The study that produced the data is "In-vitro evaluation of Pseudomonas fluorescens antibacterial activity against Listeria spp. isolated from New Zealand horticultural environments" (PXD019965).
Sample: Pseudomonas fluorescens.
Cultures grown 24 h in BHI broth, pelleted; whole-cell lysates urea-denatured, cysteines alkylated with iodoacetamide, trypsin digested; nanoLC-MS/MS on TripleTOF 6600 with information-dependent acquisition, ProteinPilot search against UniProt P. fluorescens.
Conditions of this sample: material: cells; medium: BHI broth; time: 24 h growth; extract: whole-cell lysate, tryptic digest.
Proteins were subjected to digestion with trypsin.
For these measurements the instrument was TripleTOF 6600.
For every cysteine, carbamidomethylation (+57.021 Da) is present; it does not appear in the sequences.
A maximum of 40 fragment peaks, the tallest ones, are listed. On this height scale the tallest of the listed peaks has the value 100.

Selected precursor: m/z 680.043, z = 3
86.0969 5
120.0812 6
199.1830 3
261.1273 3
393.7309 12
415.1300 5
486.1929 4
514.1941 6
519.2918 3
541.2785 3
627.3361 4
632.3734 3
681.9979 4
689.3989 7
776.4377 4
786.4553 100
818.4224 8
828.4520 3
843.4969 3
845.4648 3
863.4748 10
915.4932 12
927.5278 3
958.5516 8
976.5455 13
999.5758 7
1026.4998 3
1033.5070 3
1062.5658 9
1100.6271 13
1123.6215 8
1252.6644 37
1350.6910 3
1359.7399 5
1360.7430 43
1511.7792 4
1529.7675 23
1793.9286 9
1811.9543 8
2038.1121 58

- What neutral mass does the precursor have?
  2037.107 Da, obtained as 3 × (m/z − 1.00728).

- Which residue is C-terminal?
  Lysine, K.

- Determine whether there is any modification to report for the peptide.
  No reportable modification.

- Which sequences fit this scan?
  * LLQQGHVSIFEPGLAAMVK: very high, 99%

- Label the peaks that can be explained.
  86.0969 [Imm-L/I], 120.0812 [Imm-F], 199.1830 [a2+], 393.7309 [y8++], 519.2918 [y5+], 541.2785 [int. PGLAAM], 632.3734 [y6+], 689.3989 [y7+], 776.4377 [b7+], 786.4553 [y8+], 845.4648 [b8-H2O+], 863.4748 [b8+], 915.4932 [y9+], 958.5516 [b9-H2O+], 976.5455 [b9+], 1062.5658 [y10+], 1123.6215 [b10+], 1252.6644 [b11+], 1793.9286 [y17-H2O+], 1811.9543 [y17+], 2038.1121 [p+]

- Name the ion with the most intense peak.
  m/z 786.4553 is y8+: the last 8 residues (PGLAAMVK), charge 1+.